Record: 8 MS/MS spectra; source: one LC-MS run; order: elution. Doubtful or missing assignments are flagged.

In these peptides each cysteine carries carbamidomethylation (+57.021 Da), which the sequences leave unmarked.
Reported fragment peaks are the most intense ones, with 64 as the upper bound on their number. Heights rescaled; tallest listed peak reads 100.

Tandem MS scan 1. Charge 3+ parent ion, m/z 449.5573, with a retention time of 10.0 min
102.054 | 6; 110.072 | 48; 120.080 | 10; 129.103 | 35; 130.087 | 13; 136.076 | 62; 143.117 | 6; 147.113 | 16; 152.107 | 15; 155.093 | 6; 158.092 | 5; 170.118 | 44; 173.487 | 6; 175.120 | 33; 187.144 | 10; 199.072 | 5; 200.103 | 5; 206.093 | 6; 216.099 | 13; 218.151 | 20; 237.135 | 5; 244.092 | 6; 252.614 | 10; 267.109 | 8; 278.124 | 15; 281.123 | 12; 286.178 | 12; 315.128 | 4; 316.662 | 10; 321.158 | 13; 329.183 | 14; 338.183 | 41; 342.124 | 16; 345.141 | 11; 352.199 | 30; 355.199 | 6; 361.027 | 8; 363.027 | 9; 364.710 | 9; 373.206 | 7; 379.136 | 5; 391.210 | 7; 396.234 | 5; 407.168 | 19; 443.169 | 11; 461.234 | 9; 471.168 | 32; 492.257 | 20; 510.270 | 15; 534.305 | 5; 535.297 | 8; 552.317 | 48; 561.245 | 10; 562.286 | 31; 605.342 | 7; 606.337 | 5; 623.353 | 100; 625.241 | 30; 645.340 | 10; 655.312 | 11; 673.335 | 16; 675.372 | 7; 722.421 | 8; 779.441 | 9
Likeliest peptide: M[Oxidation]GHEPGVAK[hydroxyisobutyryl]YR
Confidence in the match: good
Peak labels: 102.054 -> imm(E); 110.072 -> imm(H); 136.076 -> imm(Y); 158.092 -> y1-NH3; 175.120 -> y1; 267.109 -> internal HE; 278.124 -> b3-CH4SO; 286.178 -> internal AK[hydroxyisobutyryl]; 321.158 -> y2-NH3; 338.183 -> y2; 342.124 -> b3; 407.168 -> b4-CH4SO; 443.169 -> a4; 471.168 -> b4; 534.305 -> y3-H2O; 552.317 -> y3; 561.245 -> b6-CH4SO; 605.342 -> y4-H2O; 623.353 -> y4; 625.241 -> b6; 722.421 -> y5; 779.441 -> y6

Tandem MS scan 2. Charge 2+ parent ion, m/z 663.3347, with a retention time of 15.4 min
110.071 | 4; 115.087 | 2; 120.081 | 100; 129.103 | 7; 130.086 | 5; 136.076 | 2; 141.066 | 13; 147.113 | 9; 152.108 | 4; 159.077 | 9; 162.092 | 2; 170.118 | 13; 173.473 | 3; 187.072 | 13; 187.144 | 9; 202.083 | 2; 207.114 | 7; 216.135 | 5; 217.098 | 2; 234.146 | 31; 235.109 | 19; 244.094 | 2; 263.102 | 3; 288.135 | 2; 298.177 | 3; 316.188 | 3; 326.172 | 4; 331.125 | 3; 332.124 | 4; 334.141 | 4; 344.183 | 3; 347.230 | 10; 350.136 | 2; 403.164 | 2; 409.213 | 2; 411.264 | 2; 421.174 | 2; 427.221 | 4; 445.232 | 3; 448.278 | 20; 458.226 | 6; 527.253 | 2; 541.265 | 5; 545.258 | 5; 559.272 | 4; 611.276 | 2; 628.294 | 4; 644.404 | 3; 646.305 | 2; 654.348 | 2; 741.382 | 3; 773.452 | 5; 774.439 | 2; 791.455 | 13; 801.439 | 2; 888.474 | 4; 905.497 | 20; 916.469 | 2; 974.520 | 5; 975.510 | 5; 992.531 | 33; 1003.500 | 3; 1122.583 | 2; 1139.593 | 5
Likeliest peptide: ADFSNEK[hydroxyisobutyryl]TISK
Confidence in the match: good
Peak labels: 120.081 -> imm(F); 129.103 -> y1-H2O; 130.086 -> y1-NH3; 147.113 -> y1; 159.077 -> a2; 187.072 -> b2; 202.083 -> internal SN; 207.114 -> internal FS-CO; 216.135 -> y2-H2O; 217.098 -> internal FS-H2O; 234.146 -> y2; 235.109 -> internal FS; 244.094 -> internal NE; 263.102 -> internal DF; 298.177 -> internal K[hydroxyisobutyryl]T-H2O; 316.188 -> internal K[hydroxyisobutyryl]T; 326.172 -> internal EK[hydroxyisobutyryl]-H2O; 331.125 -> internal SNE; 332.124 -> internal DFS-H2O; 334.141 -> b3; 344.183 -> internal EK[hydroxyisobutyryl]; 347.230 -> y3; 350.136 -> internal DFS; 403.164 -> b4-H2O; 421.174 -> b4; 427.221 -> internal EK[hydroxyisobutyryl]T-H2O; 445.232 -> internal EK[hydroxyisobutyryl]T; 448.278 -> y4; 458.226 -> internal NEK[hydroxyisobutyryl]; 545.258 -> internal SNEK[hydroxyisobutyryl]; 559.272 -> internal NEK[hydroxyisobutyryl]T; 644.404 -> y5-H2O; 791.455 -> y6; 888.474 -> y7-NH3; 905.497 -> y7; 974.520 -> y8-H2O; 975.510 -> y8-NH3; 992.531 -> y8; 1139.593 -> y9

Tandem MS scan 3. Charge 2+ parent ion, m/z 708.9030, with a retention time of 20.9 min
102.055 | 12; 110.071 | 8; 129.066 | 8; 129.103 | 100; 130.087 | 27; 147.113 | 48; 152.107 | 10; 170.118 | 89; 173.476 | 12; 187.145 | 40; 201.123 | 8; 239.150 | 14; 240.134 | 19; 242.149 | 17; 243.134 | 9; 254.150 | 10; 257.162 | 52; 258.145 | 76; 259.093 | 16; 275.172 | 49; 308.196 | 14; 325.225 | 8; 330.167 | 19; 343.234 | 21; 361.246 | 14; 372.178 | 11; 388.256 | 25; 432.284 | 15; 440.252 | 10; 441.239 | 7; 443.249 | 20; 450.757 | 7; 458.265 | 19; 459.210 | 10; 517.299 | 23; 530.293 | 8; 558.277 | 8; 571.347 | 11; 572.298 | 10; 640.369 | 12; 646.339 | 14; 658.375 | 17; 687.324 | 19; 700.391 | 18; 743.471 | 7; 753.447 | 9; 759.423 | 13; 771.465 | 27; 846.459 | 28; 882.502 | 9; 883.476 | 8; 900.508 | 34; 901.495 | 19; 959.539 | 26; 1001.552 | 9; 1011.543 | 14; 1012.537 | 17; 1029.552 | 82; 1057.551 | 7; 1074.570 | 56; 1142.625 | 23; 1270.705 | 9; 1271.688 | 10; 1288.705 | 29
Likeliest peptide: KK[hydroxyisobutyryl]DLSLEEIQK
Confidence in the match: good
Peak labels: 102.055 -> imm(E); 129.103 -> y1-H2O; 130.087 -> y1-NH3; 147.113 -> y1; 201.123 -> internal LS; 242.149 -> internal IQ; 243.134 -> internal LE; 257.162 -> y2-H2O; 258.145 -> y2-NH3; 259.093 -> internal EE; 275.172 -> y2; 325.225 -> b2-H2O; 330.167 -> internal K[hydroxyisobutyryl]D; 343.234 -> b2; 372.178 -> internal LEE; 388.256 -> y3; 440.252 -> b3-H2O; 441.239 -> b3-NH3; 443.249 -> internal K[hydroxyisobutyryl]DL; 450.757 -> b7(2+); 458.265 -> b3; 459.210 -> internal SLEE; 517.299 -> y4; 571.347 -> b4; 640.369 -> b5-H2O; 646.339 -> y5; 658.375 -> b5; 700.391 -> prec-NH3(2+); 743.471 -> a6; 753.447 -> b6-H2O; 759.423 -> y6; 771.465 -> b6; 846.459 -> y7; 882.502 -> b7-H2O; 883.476 -> b7-NH3; 900.508 -> b7; 959.539 -> y8; 1001.552 -> a8; 1011.543 -> b8-H2O; 1012.537 -> b8-NH3; 1029.552 -> b8; 1057.551 -> y9-NH3; 1074.570 -> y9; 1142.625 -> b9; 1270.705 -> b10; 1271.688 -> y10-NH3; 1288.705 -> y10

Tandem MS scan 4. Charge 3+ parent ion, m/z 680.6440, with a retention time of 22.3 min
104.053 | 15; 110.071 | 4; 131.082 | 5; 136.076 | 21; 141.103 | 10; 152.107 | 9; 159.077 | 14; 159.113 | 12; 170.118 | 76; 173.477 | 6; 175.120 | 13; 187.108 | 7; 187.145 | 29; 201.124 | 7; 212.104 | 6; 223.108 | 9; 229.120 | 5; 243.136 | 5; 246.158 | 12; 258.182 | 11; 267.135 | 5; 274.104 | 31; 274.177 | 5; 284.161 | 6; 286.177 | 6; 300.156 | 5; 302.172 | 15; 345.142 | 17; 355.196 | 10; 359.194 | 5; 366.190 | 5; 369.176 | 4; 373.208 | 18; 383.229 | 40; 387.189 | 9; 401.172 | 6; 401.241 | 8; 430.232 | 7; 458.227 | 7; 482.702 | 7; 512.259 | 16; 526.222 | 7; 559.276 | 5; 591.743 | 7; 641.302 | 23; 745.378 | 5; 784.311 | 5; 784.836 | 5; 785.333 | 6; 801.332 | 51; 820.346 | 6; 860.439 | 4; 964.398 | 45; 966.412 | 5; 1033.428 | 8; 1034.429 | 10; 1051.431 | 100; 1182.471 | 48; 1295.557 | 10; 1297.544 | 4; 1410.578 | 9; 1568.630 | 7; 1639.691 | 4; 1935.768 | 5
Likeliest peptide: VSK[hydroxyisobutyryl]ASADLMSYCEEHAR
Confidence in the match: good
Peak labels: 104.053 -> imm(M); 110.071 -> imm(H); 131.082 -> internal AS-CO; 136.076 -> imm(Y); 159.077 -> internal AS; 159.113 -> a2; 175.120 -> y1; 187.108 -> b2; 201.124 -> b3(2+); 229.120 -> internal DL; 246.158 -> y2; 258.182 -> internal K[hydroxyisobutyryl]A-CO; 274.104 -> internal SAD; 274.177 -> internal SK[hydroxyisobutyryl]-CO; 284.161 -> internal SK[hydroxyisobutyryl]-H2O; 286.177 -> internal K[hydroxyisobutyryl]A; 300.156 -> internal ADL; 302.172 -> internal SK[hydroxyisobutyryl]; 345.142 -> internal ASAD; 366.190 -> y3-NH3; 373.208 -> internal SK[hydroxyisobutyryl]A; 383.229 -> b3-H2O; 387.189 -> internal SADL; 401.172 -> y6(2+); 401.241 -> b3; 482.702 -> y7(2+); 512.259 -> y4; 526.222 -> y8(2+); 591.743 -> y9(2+); 641.302 -> y5; 745.378 -> b7; 784.311 -> y6-NH3; 784.836 -> y13(2+); 785.333 -> y13(2+) 13C; 801.332 -> y6; 820.346 -> y14(2+); 964.398 -> y7; 1033.428 -> y8-H2O; 1034.429 -> y8-H2O 13C; 1051.431 -> y8; 1182.471 -> y9; 1295.557 -> y10; 1410.578 -> y11; 1639.691 -> y14

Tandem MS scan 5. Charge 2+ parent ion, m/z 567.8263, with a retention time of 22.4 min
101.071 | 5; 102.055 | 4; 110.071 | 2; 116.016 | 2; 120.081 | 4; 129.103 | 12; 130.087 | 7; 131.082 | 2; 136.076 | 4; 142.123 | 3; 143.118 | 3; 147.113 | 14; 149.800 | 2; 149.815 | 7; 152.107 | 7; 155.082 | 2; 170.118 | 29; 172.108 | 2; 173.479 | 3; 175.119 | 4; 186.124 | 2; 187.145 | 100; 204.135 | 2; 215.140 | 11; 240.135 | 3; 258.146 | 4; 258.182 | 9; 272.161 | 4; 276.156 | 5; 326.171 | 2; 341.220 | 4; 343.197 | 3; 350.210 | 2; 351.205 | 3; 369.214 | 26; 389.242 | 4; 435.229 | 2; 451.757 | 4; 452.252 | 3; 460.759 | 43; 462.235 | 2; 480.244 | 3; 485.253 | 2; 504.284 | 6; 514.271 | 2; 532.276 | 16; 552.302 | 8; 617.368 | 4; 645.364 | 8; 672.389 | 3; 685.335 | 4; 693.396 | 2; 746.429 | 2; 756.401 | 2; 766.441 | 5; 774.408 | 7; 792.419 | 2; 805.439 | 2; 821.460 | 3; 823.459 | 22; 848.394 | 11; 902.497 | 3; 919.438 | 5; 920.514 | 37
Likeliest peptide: TLPGK[hydroxyisobutyryl]YLEK
Confidence in the match: good
Peak labels: 102.055 -> imm(E); 129.103 -> y1-H2O; 130.087 -> y1-NH3; 136.076 -> imm(Y); 147.113 -> y1; 155.082 -> internal PG; 187.145 -> a2; 215.140 -> b2; 258.146 -> y2-H2O; 272.161 -> internal GK[hydroxyisobutyryl]; 276.156 -> y2; 341.220 -> a4; 351.205 -> b4-H2O; 369.214 -> b4; 389.242 -> y3; 435.229 -> internal GK[hydroxyisobutyryl]Y; 451.757 -> y7-H2O(2+); 452.252 -> y7-NH3(2+); 460.759 -> y7(2+); 532.276 -> internal PGK[hydroxyisobutyryl]Y; 552.302 -> y4; 645.364 -> internal PGK[hydroxyisobutyryl]YL; 766.441 -> y5; 774.408 -> internal PGK[hydroxyisobutyryl]YLE; 805.439 -> y6-H2O; 823.459 -> y6; 902.497 -> y7-H2O; 920.514 -> y7

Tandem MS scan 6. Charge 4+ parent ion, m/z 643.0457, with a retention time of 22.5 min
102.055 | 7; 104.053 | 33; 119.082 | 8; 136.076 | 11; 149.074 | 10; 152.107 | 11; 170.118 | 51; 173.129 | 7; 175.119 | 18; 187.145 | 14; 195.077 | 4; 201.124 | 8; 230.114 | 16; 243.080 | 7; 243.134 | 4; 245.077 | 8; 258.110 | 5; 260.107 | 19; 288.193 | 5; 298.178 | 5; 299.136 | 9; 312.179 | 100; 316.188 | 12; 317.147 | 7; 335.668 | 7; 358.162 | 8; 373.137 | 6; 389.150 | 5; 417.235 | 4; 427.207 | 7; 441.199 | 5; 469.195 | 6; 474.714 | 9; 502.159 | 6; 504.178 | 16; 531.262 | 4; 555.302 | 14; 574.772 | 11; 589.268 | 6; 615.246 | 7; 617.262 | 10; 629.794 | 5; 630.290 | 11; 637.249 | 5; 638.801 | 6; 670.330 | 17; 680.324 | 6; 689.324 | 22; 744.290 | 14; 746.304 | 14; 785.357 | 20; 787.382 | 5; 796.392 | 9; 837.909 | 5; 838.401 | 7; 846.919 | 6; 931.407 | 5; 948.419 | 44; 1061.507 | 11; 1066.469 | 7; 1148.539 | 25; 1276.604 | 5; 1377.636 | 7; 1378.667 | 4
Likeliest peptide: MQEDIEMTKTQSIYDDK[hydroxyisobutyryl]N[Deamidated]HR
Confidence in the match: tentative
Peak labels: 102.055 -> imm(E); 104.053 -> imm(M); 136.076 -> imm(Y); 175.119 -> y1; 243.080 -> b2-NH3; 260.107 -> b2; 299.136 -> internal TQS-H2O; 312.179 -> y2; 317.147 -> internal TQS; 358.162 -> internal EDI; 373.137 -> internal QED; 389.150 -> b3; 427.207 -> y3; 504.178 -> b4; 531.262 -> y12(3+); 589.268 -> a5; 617.262 -> b5; 746.304 -> b6; 787.382 -> y12-H2O(2+); 796.392 -> y12(2+); 837.909 -> y13-H2O(2+); 838.401 -> y13-NH3(2+); 846.919 -> y13(2+)

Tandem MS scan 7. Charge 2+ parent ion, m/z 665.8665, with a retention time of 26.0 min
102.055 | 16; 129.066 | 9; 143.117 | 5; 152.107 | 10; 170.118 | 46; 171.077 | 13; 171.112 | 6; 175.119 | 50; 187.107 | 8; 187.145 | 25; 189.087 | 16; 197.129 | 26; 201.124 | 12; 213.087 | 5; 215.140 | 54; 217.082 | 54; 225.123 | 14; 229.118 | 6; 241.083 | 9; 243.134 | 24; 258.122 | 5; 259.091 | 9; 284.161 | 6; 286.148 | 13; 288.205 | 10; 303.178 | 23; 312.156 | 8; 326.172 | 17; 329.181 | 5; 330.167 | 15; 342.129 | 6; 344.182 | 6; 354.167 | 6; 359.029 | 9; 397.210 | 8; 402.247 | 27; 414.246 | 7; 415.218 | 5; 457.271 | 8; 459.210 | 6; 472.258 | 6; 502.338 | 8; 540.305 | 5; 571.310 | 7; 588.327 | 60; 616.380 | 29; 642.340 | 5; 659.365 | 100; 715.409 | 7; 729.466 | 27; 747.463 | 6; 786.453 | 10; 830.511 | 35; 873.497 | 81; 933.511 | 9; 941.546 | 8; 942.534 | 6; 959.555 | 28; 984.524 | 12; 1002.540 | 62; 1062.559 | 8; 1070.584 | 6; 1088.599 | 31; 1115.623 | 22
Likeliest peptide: ELEETLNK[hydroxyisobutyryl]IR
Confidence in the match: good
Peak labels: 102.055 -> a1; 175.119 -> y1; 215.140 -> a2; 225.123 -> b2-H2O; 243.134 -> b2; 288.205 -> y2; 329.181 -> internal TLN; 344.182 -> a3; 354.167 -> b3-H2O; 502.338 -> y3; 616.380 -> y4; 729.466 -> y5; 830.511 -> y6; 941.546 -> y7-H2O; 942.534 -> y7-NH3; 959.555 -> y7; 1070.584 -> y8-H2O; 1088.599 -> y8

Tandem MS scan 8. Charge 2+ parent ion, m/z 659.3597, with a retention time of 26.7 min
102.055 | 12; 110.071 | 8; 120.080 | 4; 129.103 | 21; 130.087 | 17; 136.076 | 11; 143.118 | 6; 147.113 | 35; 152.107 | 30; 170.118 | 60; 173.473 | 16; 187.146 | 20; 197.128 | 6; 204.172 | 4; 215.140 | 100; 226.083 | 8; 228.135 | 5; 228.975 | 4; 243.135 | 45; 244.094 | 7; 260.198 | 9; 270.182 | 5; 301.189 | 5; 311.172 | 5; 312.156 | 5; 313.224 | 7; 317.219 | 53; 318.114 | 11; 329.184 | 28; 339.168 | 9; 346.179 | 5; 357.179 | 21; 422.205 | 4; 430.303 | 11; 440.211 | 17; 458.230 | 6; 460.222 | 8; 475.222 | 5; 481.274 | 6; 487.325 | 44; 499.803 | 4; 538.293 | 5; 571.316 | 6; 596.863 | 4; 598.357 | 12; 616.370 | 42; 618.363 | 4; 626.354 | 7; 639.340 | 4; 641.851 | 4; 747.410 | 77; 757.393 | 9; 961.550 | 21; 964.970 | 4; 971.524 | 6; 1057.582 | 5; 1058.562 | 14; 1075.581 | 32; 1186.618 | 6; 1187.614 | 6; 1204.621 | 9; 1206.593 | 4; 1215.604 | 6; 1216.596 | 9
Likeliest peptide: LENK[hydroxyisobutyryl]MEGIGLK
Confidence in the match: good
Peak labels: 102.055 -> imm(E); 129.103 -> y1-H2O; 130.087 -> y1-NH3; 147.113 -> y1; 215.140 -> a2; 226.083 -> internal EN-H2O; 228.135 -> internal GIG; 243.135 -> b2; 244.094 -> internal EN; 260.198 -> y2; 317.219 -> y3; 318.114 -> internal MEG; 329.184 -> a3; 339.168 -> b3-H2O; 346.179 -> internal K[hydroxyisobutyryl]M; 357.179 -> b3; 430.303 -> y4; 460.222 -> internal NK[hydroxyisobutyryl]M; 475.222 -> internal K[hydroxyisobutyryl]ME; 481.274 -> y8(2+); 487.325 -> y5; 538.293 -> y9(2+); 571.316 -> b4; 598.357 -> y6-H2O; 616.370 -> y6; 747.410 -> y7; 961.550 -> y8; 1057.582 -> y9-H2O; 1058.562 -> y9-NH3; 1075.581 -> y9; 1186.618 -> y10-H2O; 1187.614 -> y10-NH3; 1204.621 -> y10

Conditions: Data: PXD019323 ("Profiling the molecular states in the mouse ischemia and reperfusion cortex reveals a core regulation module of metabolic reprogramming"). The biological source of the sample is Mus musculus. Proteins were digested with trypsin. Fragmentation: HCD; instrument: Q Exactive Plus.